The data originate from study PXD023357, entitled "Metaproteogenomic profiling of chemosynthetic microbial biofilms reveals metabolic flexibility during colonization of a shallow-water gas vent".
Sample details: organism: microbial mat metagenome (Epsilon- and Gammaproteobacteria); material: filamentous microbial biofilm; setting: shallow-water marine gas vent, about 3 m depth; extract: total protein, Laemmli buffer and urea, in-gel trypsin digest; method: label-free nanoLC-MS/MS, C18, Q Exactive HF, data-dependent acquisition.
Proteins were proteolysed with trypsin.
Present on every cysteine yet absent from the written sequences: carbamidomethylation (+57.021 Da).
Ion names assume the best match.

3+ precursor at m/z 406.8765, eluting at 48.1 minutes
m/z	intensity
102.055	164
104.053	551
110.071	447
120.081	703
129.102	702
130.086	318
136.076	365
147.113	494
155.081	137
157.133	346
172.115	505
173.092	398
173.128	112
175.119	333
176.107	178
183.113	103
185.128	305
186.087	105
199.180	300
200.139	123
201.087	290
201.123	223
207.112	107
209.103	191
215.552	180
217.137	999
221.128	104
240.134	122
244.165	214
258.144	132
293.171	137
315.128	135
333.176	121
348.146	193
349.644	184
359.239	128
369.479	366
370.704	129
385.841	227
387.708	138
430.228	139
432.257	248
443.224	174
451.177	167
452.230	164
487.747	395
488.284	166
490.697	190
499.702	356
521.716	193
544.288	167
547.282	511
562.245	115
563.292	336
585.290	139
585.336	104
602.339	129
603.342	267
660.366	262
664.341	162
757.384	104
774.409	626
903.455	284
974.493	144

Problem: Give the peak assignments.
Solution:
mz,ion
147.113,y1 +K
432.257,y3 +RE
547.282,y4 +D
660.366,y5 +I
774.409,y6 +N
387.708,y6 2+
903.455,y7 +E
452.230,y7 2+
974.493,y8 +A
487.747,y8 2+
544.288,y9 2+ +L
129.102,y1-H2O
130.086,y1-NH3
258.144,y2-H2O
757.384,y6-NH3
443.224,y7-H2O 2+
217.137,a2
315.128,AEN internal
102.055,Imm-E
104.053,Imm-M

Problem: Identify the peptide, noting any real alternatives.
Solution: MLAENIDREK - 0.99

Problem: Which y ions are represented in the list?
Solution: y1, y3, y4, y5, y6, y7, y8 and y9.

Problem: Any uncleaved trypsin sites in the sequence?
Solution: Yes, 1: after R8.

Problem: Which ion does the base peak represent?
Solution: You are looking at a2 at m/z 217.137, which corresponds to the first 2 residues (ML), charge 1+, minus CO.

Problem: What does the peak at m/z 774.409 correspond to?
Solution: The annotation at m/z 774.409 is y6, which stands for the last 6 residues (NIDREK), charge 1+.